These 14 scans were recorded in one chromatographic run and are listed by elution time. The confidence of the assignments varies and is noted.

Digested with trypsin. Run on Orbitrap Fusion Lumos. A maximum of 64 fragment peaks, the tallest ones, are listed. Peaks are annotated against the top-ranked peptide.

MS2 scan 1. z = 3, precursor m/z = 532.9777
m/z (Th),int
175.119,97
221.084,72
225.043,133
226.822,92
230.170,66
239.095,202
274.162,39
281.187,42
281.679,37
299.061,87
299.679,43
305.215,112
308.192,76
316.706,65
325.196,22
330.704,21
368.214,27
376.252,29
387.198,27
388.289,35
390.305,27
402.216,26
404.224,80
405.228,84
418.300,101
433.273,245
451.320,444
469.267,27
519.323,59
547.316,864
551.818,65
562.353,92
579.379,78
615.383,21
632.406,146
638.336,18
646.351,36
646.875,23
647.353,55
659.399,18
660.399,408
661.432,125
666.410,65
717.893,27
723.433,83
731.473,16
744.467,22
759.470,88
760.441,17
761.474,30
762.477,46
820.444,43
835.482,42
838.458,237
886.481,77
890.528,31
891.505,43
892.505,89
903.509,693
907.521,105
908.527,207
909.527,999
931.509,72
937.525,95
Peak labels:
* 451.32 = y1
* 579.38 = y2
* 666.41 = y3
* 723.43 = y4
* 838.46 = y5
* 937.53 = y6
* 469.27 = y6^2
* 433.27 = b1
* 547.32 = b2
* 660.40 = b3
* 759.47 = b4
* 931.51 = b6
* 562.35 = y2-17
* 281.68 = y2-17^2
* 325.20 = y3-17^2
* 820.44 = y5-18
* 519.32 = a2
* 632.41 = a3
* 731.47 = a4
* 305.22 = cleaved tag
Matches:
1. [+304.2071]-QNIVN[+0.9840]GSQK[+304.2071] (confidence 0.99)
Calculated monoisotopic mass: 1595.9128 Da
Precursor neutral mass: 1595.911 Da

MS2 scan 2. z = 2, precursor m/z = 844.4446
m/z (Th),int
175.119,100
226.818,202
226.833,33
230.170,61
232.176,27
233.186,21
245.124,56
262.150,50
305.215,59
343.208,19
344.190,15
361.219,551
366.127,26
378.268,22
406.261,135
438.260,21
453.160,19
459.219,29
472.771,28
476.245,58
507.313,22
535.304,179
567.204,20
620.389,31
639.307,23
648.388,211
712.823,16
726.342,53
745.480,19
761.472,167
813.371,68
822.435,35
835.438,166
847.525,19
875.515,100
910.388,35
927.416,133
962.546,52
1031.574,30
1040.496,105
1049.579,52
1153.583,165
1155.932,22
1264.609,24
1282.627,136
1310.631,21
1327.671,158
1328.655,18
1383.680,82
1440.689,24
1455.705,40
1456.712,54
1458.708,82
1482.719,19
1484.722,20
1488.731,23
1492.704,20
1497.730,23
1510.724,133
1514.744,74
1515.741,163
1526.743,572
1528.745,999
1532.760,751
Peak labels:
* 175.12 = y1
* 262.15 = y2
* 361.22 = y3
* 476.25 = y4
* 639.31 = y5
* 726.34 = y6
* 813.37 = y7
* 927.42 = y8
* 1040.50 = y9
* 1153.58 = y10
* 1282.63 = y11
* 406.26 = b1
* 535.30 = b2
* 648.39 = b3
* 761.47 = b4
* 875.52 = b5
* 962.55 = b6
* 1049.58 = b7
* 1327.67 = b9
* 245.12 = y2-17
* 343.21 = y3-18
* 344.19 = y3-17
* 459.22 = y4-17
* 910.39 = y8-17
* 1264.61 = y11-18
* 1031.57 = b7-18
* 1310.63 = b9-17
* 378.27 = a1
* 507.31 = a2
* 620.39 = a3
* 847.53 = a5
* 835.44 = precursor-18^2
* 366.13 = int. SYD
* 453.16 = int. SSYD
* 305.22 = cleaved tag
Matches:
1. [+304.2071]-TELLNSSYDVSR (confidence 0.99)
Calculated monoisotopic mass: 1686.8749 Da
Precursor neutral mass: 1686.875 Da

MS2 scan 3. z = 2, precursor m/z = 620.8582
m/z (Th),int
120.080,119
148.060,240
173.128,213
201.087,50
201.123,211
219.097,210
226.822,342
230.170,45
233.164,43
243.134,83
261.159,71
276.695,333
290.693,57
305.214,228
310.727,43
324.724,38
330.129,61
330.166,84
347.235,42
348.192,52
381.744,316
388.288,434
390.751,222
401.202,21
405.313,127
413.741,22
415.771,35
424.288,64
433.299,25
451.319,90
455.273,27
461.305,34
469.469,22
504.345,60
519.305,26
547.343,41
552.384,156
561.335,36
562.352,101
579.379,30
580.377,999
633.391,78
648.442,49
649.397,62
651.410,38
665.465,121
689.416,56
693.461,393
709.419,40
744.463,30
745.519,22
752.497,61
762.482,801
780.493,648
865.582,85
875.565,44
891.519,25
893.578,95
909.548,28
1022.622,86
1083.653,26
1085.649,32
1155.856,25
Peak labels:
* 148.06 = y1
* 219.10 = y2
* 580.38 = b2
* 693.46 = b3
* 780.49 = b4
* 390.75 = b4^2
* 893.58 = b5
* 1022.62 = b6
* 201.09 = y2-18
* 330.13 = y3-18
* 762.48 = b4-18
* 381.74 = b4-18^2
* 875.57 = b5-18
* 405.31 = a1
* 552.38 = a2
* 665.47 = a3
* 752.50 = a4
* 865.58 = a5
* 173.13 = int. IS-28
* 201.12 = int. IS
* 233.16 = int. FI-28
* 243.13 = int. IE
* 261.16 = int. FI
* 330.17 = int. SIE
* 348.19 = int. FIS
* 401.20 = int. SIEA
* 120.08 = imm F
* 305.21 = cleaved tag
Matches:
1. K[+304.2071]FISIEAE (confidence 0.85)
2. something else (confidence 0.15)
Calculated monoisotopic mass: 1239.7035 Da
Precursor neutral mass: 1239.702 Da

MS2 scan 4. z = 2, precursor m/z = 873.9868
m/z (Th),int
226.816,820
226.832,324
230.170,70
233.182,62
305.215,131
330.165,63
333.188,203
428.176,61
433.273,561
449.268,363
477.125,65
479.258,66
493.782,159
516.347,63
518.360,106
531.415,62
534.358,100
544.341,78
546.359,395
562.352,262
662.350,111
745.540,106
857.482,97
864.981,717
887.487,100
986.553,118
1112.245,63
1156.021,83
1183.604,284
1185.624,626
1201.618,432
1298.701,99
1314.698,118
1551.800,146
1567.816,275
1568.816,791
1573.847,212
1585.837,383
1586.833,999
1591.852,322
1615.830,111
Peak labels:
* 333.19 = y3
* 662.35 = y6
* 1201.62 = y11
* 1314.70 = y12
* 433.27 = b1
* 546.36 = b2
* 887.49 = b5
* 986.55 = b6
* 479.26 = y9-17^2
* 1183.60 = y11-18
* 518.36 = a2
* 864.98 = precursor-18^2
* 330.17 = int. SLE
* 305.22 = cleaved tag
Matches:
1. [+304.2071]-QIP[+15.9949]NNVVSLESAR (confidence 0.70)
2. something else (confidence 0.30)
Precursor neutral mass: 1745.959 Da

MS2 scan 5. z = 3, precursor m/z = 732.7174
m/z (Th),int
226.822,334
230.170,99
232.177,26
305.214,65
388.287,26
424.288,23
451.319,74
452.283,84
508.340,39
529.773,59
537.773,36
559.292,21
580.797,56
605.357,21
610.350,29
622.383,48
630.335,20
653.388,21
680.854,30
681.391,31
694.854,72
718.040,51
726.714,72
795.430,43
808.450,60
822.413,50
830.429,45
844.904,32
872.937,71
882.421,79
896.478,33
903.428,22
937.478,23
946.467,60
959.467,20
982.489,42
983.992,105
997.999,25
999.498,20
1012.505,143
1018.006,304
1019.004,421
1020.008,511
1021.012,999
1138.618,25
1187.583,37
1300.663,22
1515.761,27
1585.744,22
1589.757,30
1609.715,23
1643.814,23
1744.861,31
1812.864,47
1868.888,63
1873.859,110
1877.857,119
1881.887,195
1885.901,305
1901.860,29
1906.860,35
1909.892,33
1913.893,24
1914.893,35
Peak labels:
* 451.32 = y1
* 508.34 = y2
* 622.38 = y3
* 808.45 = y5
* 959.47 = y6
* 529.77 = y7^2
* 1187.58 = y8
* 1300.66 = y9
* 1515.76 = y11
* 1643.81 = y13
* 822.41 = y13^2
* 1744.86 = y14
* 872.94 = y14^2
* 452.28 = b1
* 610.35 = b3
* 681.39 = b4
* 795.43 = b5
* 896.48 = b6
* 605.36 = y3-17
* 424.29 = a1
* 653.39 = a4
* 726.71 = precursor-18^3
* 305.21 = cleaved tag
Matches:
1. [+304.2071]-FTGANTLEVEGENGK[+304.2071] with a sodium ion in place of a proton (+21.982 Da) (unlocalised) (confidence 0.90)
Precursor neutral mass: 2195.130 Da

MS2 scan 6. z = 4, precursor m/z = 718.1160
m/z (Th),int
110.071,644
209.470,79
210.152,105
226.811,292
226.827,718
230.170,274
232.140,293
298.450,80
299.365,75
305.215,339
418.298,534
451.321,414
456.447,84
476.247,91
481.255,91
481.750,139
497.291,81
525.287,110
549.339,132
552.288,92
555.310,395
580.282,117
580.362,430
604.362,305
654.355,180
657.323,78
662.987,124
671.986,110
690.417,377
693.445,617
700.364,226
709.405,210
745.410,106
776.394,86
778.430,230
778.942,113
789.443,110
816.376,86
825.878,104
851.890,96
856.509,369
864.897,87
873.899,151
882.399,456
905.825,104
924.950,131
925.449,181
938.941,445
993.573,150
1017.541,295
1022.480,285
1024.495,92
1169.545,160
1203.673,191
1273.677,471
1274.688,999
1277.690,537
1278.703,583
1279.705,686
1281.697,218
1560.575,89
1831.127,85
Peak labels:
* 451.32 = y1
* 580.36 = y2
* 693.45 = y3
* 856.51 = y4
* 993.57 = y5
* 497.29 = y5^2
* 418.30 = b1
* 549.34 = b2
* 1022.48 = b6
* 1169.55 = b7
* 882.40 = b13^2
* 938.94 = b14^2
* 671.99 = b15^3
* 1203.67 = y7-17
* 816.38 = b12-18^2
* 873.90 = b13-17^2
* 110.07 = imm H
* 305.22 = cleaved tag
Matches:
1. [+304.2071]-IMNDEN[+0.9840]FQHGGTNIHYLEK[+304.2071] (confidence 0.65)
2. [+304.2071]-IMN[+0.9840]DENFQHGGTNIHYLEK[+304.2071] (confidence 0.35)
Precursor neutral mass: 2868.435 Da

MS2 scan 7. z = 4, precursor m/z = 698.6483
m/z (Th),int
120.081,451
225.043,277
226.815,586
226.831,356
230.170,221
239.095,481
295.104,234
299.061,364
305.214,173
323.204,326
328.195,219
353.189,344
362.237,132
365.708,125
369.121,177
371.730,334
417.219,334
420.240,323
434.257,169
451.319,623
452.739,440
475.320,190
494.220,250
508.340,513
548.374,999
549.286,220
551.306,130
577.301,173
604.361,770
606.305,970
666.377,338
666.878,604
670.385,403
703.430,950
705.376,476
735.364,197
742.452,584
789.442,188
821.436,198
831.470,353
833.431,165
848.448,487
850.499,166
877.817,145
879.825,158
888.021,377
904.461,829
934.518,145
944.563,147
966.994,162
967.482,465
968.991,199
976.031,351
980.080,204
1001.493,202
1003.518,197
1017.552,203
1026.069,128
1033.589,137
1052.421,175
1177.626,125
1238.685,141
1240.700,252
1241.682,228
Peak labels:
* 451.32 = y1
* 508.34 = y2
* 323.20 = y3^2
* 742.45 = y4
* 371.73 = y4^2
* 831.47 = y10^2
* 888.02 = y11^2
* 944.56 = y12^2
* 980.08 = y13^2
* 420.24 = b1
* 606.31 = b3
* 705.38 = b4
* 833.43 = b5
* 904.46 = b6
* 1017.55 = b7
* 976.03 = b13^2
* 305.21 = cleaved tag
Matches:
1. [+304.2071]-N[+0.9840]ADVQAIISADK[+304.2071]DVPHGK[+304.2071] (confidence 0.99)
Calculated monoisotopic mass: 2790.5697 Da
Precursor neutral mass: 2790.564 Da

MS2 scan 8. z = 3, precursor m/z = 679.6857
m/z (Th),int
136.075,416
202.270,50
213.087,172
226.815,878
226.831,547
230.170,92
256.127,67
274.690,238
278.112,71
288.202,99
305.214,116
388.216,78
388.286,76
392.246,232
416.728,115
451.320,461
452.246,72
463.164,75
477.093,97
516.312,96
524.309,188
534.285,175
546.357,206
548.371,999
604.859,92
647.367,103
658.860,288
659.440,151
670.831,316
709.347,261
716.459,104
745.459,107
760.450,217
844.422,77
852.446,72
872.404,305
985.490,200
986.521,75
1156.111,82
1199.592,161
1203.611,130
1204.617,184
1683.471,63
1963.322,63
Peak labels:
* 451.32 = y1
* 548.37 = y2
* 274.69 = y2^2
* 760.45 = y4
* 392.25 = b1
* 709.35 = b3
* 872.40 = b4
* 985.49 = b5
* 136.08 = imm Y
* 305.21 = cleaved tag
Matches:
1. [+304.2071]-SW[+15.9949]DYLYEPDPK[+304.2071] (confidence 0.75)
2. something else (confidence 0.25)
Precursor neutral mass: 2036.035 Da

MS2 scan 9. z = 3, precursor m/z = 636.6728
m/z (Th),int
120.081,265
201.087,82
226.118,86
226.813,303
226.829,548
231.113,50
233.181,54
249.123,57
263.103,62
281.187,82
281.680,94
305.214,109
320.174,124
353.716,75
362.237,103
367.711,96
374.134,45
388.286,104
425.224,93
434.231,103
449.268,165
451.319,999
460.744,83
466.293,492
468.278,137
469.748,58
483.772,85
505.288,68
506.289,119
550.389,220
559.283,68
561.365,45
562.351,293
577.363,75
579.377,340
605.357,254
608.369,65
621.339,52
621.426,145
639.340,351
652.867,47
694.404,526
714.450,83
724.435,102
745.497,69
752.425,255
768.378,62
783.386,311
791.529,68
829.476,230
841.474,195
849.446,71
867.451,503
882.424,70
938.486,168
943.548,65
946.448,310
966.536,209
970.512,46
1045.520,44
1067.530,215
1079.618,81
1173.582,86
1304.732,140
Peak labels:
* 451.32 = y1
* 579.38 = y2
* 694.40 = y3
* 841.47 = y4
* 970.51 = y5
* 362.24 = b1
* 449.27 = b2
* 639.34 = b3
* 752.43 = b4
* 867.45 = b5
* 938.49 = b6
* 1067.53 = b7
* 561.37 = y2-18
* 562.35 = y2-17
* 281.68 = y2-17^2
* 849.45 = b5-18
* 724.44 = a4
* 201.09 = int. AE
* 263.10 = int. FD
* 120.08 = imm F
* 305.21 = cleaved tag
Matches:
1. [+304.2071]-GSW[+3.9949]LDAEFDQK[+304.2071] (confidence 0.90)
Calculated monoisotopic mass: 1906.9922 Da
Precursor neutral mass: 1906.997 Da

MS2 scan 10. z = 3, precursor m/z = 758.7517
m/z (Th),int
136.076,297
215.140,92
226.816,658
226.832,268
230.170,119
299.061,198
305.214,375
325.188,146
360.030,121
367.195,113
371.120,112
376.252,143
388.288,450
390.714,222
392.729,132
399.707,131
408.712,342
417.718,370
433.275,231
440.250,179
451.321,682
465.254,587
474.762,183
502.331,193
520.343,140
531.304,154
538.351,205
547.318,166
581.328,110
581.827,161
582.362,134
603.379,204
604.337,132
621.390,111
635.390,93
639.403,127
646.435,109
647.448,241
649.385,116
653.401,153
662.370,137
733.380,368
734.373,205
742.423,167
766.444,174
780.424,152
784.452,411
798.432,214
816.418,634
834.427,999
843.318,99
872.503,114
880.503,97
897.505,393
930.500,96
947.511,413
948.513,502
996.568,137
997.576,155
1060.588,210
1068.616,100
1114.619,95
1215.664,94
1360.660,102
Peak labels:
* 451.32 = y1
* 538.35 = y2
* 621.39 = y3
* 784.45 = y4
* 392.73 = y4^2
* 376.25 = b1
* 433.28 = b2
* 547.32 = b3
* 604.34 = b4
* 733.38 = b5
* 834.43 = b6
* 947.51 = b7
* 1060.59 = b8
* 520.34 = y2-18
* 603.38 = y3-18
* 766.44 = y4-18
* 880.50 = y5-17
* 816.42 = b6-18
* 136.08 = imm Y
* 305.21 = cleaved tag
Matches:
1. [+304.2071]-AGNGETILTSELYT[-18.0106]SK[+304.2071] (confidence 0.50)
2. [+304.2071]-AGNGETILTSELYTS[-18.0106]K[+304.2071] (confidence 0.35)
3. something else (confidence 0.15)
Precursor neutral mass: 2273.233 Da

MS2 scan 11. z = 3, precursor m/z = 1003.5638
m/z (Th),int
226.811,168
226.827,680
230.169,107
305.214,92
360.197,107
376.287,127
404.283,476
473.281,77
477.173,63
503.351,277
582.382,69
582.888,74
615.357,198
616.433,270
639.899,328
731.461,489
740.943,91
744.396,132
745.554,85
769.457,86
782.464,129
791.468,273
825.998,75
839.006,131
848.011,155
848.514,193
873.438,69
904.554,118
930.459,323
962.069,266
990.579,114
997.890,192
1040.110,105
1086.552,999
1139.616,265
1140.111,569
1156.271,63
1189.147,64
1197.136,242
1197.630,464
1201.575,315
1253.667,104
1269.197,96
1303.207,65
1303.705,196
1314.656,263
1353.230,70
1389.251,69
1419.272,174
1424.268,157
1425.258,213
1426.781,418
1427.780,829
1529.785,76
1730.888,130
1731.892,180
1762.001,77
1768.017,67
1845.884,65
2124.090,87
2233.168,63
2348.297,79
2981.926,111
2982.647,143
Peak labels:
* 360.20 = y3
* 473.28 = y4
* 615.36 = y6
* 744.40 = y7
* 873.44 = y8
* 930.46 = y9
* 1086.55 = y11
* 1201.58 = y12
* 1314.66 = y13
* 1730.89 = y17
* 1139.62 = y19^2
* 1197.14 = y20^2
* 1253.67 = y21^2
* 1303.21 = y22^2
* 404.28 = b1
* 503.35 = b2
* 616.43 = b3
* 731.46 = b4
* 582.38 = b5^2
* 639.90 = b6^2
* 740.94 = b8^2
* 791.47 = b9^2
* 848.01 = b10^2
* 904.55 = b11^2
* 962.07 = b12^2
* 990.58 = b13^2
* 1040.11 = b14^2
* 1389.25 = b21^2
* 782.46 = b9-18^2
* 839.01 = b10-18^2
* 1189.15 = b17-17^2
* 376.29 = a1
* 997.89 = precursor-17^3
* 305.21 = cleaved tag
* 582.89 = b5^2 13C
* 848.51 = b10^2 13C
* 1140.11 = y19^2 13C
* 1197.63 = y20^2 13C
* 1303.71 = y22^2 13C
* 1731.89 = y17 13C
Matches:
1. [+304.2071]-VVIN[+0.9840]K[+304.2071]DTTTIIDGVGEEAAIQGR (confidence 0.99)
Calculated monoisotopic mass: 3007.6687 Da
Precursor neutral mass: 3007.670 Da

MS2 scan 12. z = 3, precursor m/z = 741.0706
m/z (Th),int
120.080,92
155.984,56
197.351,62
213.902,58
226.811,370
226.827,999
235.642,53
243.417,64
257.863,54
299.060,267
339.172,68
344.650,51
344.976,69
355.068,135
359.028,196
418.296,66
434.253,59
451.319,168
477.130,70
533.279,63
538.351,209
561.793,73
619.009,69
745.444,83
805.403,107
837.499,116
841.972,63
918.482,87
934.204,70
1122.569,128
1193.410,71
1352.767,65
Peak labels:
* 451.32 = y1
* 538.35 = y2
* 837.50 = y5
* 434.25 = b1
* 805.40 = b5
* 918.48 = b6
* 1122.57 = b8
* 120.08 = imm F
Matches:
1. [+304.2071]-EN[+0.9840]GAQLFGYVGEISK[+304.2071] (confidence 0.90)
Calculated monoisotopic mass: 2220.1923 Da
Precursor neutral mass: 2220.190 Da

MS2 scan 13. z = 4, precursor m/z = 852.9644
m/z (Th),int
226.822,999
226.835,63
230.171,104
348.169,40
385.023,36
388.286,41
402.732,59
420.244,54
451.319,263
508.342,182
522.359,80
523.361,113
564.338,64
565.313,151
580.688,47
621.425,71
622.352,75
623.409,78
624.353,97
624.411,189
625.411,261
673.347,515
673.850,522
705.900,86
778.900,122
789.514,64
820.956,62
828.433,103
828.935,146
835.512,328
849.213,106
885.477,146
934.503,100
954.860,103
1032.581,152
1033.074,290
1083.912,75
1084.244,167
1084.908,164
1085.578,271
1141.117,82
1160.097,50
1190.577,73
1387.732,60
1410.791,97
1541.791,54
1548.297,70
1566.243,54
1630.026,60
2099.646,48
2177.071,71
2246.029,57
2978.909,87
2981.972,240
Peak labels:
* 451.32 = y1
* 508.34 = y2
* 621.43 = y3
* 1410.79 = y11
* 705.90 = y11^2
* 820.96 = y13^2
* 1032.58 = y17^2
* 420.24 = b1
* 402.73 = b4^2
* 565.31 = b7^2
* 673.35 = b9^2
* 778.90 = b11^2
* 828.43 = b12^2
* 934.50 = b14^2
* 673.85 = b9^2 13C
* 828.94 = b12^2 13C
* 1033.07 = y17^2 13C
Matches:
1. [+304.2071]-DEVRPIDTDPNVLVMPADGVISQLGK[+304.2071] with a sodium ion in place of a proton (+21.982 Da) (unlocalised) (confidence 0.40)
2. something else (confidence 0.60)
Precursor neutral mass: 3407.828 Da

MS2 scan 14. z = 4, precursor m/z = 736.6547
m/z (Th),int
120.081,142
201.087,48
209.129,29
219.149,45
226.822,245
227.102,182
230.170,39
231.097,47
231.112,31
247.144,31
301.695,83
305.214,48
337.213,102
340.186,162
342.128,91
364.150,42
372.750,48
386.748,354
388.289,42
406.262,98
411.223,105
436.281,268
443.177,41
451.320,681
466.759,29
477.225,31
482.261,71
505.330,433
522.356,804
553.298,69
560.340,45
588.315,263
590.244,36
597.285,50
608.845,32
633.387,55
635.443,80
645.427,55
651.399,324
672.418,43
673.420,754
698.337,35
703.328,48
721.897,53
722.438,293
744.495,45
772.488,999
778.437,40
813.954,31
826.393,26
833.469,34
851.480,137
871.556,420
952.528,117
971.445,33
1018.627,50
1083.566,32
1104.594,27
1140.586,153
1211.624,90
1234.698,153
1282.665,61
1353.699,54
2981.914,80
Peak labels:
* 451.32 = y1
* 522.36 = y2
* 651.40 = y3
* 722.44 = y4
* 851.48 = y5
* 952.53 = y6
* 1083.57 = y7
* 1140.59 = y8
* 1211.62 = y9
* 1282.67 = y10
* 1353.70 = y11
* 406.26 = b1
* 505.33 = b2
* 673.42 = b4
* 772.49 = b5
* 871.56 = b6
* 1018.63 = b7
* 1234.70 = b9
* 633.39 = y3-18
* 833.47 = y5-18
* 645.43 = a4
* 744.50 = a5
* 201.09 = int. EA
* 219.15 = int. VF-28
* 231.10 = int. TE
* 247.14 = int. VF
* 364.15 = int. FTD
* 120.08 = imm F
* 305.21 = cleaved tag
Matches:
1. [+304.2071]-TVPAVVFTDP[+15.9949]EIAAAGMTEAEAK[+304.2071] isolated at M+1 (confidence 0.90)
Calculated monoisotopic mass: 2941.5604 Da
Precursor neutral mass: 2942.590 Da (M+1 peak)